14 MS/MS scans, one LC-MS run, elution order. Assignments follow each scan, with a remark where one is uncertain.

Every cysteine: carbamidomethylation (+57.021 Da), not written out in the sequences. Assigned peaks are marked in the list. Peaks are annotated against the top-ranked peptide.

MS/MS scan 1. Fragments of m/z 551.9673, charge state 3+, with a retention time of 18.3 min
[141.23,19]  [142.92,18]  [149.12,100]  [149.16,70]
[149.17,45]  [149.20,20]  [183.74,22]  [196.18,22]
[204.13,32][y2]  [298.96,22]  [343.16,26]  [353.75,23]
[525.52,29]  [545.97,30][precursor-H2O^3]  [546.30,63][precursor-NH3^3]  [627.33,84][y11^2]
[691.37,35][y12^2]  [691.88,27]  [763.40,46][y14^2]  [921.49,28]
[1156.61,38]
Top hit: KSGKPPLQNNEKEGK
Confidence in the match: 90%
Not ruled out: n/a

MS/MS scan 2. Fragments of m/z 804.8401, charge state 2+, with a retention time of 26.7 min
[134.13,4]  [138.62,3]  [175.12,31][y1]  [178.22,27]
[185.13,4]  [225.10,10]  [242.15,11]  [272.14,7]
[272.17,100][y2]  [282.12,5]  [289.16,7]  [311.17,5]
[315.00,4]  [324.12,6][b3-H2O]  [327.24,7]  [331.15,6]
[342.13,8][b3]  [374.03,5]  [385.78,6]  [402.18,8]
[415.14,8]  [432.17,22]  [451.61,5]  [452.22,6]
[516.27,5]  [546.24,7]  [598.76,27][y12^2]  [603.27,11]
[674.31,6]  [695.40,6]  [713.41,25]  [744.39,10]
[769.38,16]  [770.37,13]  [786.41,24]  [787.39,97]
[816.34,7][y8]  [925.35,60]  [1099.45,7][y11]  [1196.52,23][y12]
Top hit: EDPAPPDAAGGEDDPR
Confidence in the match: 90%
Not ruled out: n/a

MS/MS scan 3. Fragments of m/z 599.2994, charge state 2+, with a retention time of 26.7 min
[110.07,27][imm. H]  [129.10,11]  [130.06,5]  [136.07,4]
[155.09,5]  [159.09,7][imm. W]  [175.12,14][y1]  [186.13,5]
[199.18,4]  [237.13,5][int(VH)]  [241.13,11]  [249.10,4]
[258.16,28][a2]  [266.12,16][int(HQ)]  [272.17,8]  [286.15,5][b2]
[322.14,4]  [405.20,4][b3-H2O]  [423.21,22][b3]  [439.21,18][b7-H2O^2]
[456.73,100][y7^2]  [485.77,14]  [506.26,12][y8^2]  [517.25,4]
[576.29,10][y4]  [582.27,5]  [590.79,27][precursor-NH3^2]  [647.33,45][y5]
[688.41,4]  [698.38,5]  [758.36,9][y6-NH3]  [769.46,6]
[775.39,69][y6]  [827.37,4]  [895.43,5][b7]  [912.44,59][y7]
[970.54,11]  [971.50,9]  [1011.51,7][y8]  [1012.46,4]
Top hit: WVHQACLQR
Confidence in the match: 99%
Not ruled out: n/a

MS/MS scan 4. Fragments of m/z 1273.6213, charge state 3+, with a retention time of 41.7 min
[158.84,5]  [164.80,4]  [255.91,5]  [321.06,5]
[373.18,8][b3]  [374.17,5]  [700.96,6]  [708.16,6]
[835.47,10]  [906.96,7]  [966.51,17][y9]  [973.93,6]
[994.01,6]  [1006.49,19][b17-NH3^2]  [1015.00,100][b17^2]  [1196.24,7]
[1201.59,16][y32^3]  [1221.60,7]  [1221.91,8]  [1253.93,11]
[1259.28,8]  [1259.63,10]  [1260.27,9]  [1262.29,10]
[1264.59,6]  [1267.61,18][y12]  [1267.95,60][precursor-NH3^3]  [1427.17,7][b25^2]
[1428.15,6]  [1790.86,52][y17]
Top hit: TDRPLPENPYHSRPRPDPSPEIEGDLQPATHGSR
Confidence in the match: 60%
Not ruled out: n/a

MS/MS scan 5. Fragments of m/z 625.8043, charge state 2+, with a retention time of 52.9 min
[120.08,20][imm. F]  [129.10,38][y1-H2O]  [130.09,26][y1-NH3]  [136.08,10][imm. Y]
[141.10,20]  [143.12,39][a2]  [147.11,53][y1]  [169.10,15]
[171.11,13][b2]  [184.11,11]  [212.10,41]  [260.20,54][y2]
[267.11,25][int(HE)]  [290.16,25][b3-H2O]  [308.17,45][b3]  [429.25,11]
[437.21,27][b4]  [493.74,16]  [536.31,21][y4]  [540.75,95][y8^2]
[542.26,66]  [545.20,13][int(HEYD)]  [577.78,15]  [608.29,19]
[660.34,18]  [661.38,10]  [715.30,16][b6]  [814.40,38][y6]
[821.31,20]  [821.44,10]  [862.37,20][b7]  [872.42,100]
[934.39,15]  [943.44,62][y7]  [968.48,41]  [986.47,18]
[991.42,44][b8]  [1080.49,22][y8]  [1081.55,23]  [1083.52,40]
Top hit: GIHEYDFEIK
Confidence in the match: 99%
Not ruled out: n/a

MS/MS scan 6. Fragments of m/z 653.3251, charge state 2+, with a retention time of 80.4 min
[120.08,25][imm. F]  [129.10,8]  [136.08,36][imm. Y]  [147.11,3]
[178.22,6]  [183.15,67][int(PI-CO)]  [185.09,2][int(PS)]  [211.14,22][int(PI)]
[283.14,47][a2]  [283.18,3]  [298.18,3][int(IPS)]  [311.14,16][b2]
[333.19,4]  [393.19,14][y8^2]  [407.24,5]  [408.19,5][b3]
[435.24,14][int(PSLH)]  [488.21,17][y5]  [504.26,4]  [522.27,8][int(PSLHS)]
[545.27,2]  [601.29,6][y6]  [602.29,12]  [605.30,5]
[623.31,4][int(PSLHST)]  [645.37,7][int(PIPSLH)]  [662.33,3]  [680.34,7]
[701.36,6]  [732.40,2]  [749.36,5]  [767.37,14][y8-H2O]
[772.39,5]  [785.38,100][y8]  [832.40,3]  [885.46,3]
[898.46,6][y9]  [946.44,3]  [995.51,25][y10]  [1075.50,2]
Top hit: FYPIPSLHSTGS
Confidence in the match: 90%
Not ruled out: n/a

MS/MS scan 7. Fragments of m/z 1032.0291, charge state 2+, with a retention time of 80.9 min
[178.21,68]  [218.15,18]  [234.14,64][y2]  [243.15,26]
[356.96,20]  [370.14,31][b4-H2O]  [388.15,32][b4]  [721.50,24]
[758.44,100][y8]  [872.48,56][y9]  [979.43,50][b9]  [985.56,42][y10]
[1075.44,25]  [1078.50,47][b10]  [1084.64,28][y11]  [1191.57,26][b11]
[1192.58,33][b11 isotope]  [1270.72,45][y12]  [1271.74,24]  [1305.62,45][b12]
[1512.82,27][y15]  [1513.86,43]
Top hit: GDNTYGGKWVINPSGGLISK
Confidence in the match: 90%
Not ruled out: n/a

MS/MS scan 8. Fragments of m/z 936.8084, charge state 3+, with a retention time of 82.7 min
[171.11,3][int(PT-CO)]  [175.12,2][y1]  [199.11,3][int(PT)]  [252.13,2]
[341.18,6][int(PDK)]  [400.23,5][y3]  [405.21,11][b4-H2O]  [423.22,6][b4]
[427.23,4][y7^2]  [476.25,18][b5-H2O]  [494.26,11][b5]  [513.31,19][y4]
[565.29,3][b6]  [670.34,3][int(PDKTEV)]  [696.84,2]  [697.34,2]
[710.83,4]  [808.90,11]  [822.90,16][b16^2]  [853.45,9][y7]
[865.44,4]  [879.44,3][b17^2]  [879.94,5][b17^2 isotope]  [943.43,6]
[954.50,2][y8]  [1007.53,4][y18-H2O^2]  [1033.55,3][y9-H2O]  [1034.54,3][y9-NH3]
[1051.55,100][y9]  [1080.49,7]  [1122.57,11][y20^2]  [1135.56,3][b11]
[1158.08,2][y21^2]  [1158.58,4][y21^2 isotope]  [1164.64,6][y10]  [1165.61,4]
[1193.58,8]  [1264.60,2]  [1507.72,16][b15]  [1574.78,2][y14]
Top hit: [-17.0265]-QLPTAAPDKTEVTGDHIPTPQDLPQR
Confidence in the match: 99%
Not ruled out: n/a

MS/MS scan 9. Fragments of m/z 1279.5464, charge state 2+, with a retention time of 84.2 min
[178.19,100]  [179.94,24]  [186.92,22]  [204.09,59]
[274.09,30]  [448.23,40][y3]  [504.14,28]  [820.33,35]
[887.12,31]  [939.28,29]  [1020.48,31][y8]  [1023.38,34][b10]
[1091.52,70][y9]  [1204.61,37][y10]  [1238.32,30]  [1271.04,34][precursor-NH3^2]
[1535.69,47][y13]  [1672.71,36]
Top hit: [-17.0265]-QAAEDSATEHESDIASLQEDLCR
Confidence in the match: 60%
Not ruled out: n/a

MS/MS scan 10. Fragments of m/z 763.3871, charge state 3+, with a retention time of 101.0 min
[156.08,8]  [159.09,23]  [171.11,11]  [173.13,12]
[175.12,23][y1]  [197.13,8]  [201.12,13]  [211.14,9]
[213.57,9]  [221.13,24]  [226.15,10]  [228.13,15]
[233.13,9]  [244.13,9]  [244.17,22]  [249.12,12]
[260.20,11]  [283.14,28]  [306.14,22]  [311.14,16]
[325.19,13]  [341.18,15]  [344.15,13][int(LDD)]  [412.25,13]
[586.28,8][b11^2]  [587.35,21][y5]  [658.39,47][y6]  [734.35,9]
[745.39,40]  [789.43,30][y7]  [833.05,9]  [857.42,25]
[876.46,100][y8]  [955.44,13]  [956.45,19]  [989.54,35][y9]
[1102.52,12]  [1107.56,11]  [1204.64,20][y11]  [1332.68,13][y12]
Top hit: AALDDQDKVQSQLSMAEAVLR
Confidence in the match: 90%
Not ruled out: n/a

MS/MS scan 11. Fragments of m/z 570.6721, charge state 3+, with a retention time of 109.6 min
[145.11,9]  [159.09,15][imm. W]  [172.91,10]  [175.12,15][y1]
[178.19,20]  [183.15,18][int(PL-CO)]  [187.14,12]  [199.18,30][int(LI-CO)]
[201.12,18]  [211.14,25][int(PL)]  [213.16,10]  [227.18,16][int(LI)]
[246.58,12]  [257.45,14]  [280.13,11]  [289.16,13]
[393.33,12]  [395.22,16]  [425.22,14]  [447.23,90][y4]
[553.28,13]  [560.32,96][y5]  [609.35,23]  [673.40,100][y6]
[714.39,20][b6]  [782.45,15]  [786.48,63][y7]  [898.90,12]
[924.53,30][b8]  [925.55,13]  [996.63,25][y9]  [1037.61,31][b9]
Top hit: LGKQWTPLIILANSR
Confidence in the match: 90%
Not ruled out: n/a

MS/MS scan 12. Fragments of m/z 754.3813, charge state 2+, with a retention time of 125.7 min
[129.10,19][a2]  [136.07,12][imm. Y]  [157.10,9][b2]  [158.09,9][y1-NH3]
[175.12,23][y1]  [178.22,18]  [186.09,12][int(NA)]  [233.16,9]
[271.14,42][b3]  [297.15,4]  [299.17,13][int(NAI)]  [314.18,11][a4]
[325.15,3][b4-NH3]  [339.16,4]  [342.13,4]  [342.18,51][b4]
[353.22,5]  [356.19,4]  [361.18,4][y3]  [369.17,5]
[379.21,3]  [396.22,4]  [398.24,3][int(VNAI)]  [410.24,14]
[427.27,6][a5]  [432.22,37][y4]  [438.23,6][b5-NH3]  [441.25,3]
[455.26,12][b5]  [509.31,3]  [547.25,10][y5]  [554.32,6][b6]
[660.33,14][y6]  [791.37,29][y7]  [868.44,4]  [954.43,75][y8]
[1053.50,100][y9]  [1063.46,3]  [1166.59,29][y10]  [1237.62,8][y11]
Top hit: GVNAIVYMIDAADR
Confidence in the match: 99%
Not ruled out: n/a

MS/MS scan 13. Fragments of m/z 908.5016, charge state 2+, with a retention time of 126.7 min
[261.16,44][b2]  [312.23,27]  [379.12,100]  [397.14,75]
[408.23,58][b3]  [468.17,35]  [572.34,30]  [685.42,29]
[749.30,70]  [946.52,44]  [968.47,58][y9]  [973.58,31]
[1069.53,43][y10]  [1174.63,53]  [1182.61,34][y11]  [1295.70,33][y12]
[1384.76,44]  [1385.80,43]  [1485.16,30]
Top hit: LFFILLTPVNHSTADK
Confidence in the match: 90%
Not ruled out: n/a

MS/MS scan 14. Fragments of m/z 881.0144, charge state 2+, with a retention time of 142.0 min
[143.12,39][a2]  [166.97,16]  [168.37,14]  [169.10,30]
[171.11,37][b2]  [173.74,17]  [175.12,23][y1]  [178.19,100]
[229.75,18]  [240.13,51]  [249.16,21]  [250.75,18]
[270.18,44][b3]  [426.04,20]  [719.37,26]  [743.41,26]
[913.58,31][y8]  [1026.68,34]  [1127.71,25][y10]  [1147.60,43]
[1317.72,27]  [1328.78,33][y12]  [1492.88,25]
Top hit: AVVYSNTIQSIIAIIR
Confidence in the match: 90%
Not ruled out: n/a

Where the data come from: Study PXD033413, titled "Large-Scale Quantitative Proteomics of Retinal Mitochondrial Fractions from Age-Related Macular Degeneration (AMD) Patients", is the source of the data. Sample from Homo sapiens. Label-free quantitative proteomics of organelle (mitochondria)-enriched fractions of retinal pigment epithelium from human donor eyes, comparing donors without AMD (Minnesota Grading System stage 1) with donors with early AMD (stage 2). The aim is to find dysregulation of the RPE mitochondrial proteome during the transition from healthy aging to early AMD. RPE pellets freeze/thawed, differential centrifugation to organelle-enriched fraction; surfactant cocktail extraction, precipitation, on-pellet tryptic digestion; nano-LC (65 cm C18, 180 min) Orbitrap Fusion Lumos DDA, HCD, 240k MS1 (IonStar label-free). Conditions of this sample: material: retinal pigment epithelium, organelle-enriched fraction; clinical group: no AMD (Minnesota Grading System stage 1). The proteins underwent trypsin digestion. Measurements were performed with Orbitrap Fusion Lumos as the instrument.